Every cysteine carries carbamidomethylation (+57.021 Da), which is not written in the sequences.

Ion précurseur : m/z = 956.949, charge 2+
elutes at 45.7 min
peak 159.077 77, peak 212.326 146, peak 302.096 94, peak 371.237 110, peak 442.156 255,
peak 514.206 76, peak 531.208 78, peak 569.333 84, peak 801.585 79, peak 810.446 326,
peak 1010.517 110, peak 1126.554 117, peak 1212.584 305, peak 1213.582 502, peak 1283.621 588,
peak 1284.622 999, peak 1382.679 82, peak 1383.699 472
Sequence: ASADDAVASDAEGPSPTPVR, 90%
Modifications: none | Chemical formula: C78H125N23O33 | Monoisotopic mass: 1911.8810 Da | Matched intensity: 47% | Cleavages seen: 8 of 19 | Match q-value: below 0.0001 | From protein: Endolytic transglycosylase MltG (mltG, A0ACD4BB61) | Position in protein: 77-96 | Neutral mass: 1911.883 Da | Residues the ladder does not order: A1-S2, A3-A6, S9-D10, A11-E12, G13-S15, P16-T17, P18-R20
Peak assignments: [(159.077, "b2"), (302.096, "internal ADD"), (371.237, "y3"), (442.156, "b5-18"), (531.208, "b6"), (569.333, "y5"), (810.446, "y8"), (1010.517, "y10"), (1212.584, "y12"), (1283.621, "y13"), (1382.679, "y14")]

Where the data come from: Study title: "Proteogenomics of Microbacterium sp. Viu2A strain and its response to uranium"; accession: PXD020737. Sample origin: Microbacterium sp. Shotgun proteomics of the bacterium Microbacterium sp. Viu2A exposed to 10 µM uranyl nitrate versus an unexposed control. Cells were sampled 30 min, 4 h and 24 h after exposure, and proteins were identified against a database derived from the strain's complete genome. Sample details: strain: Viu2A. The proteins were cleaved with trypsin. MS/MS acquired on Q Exactive HF.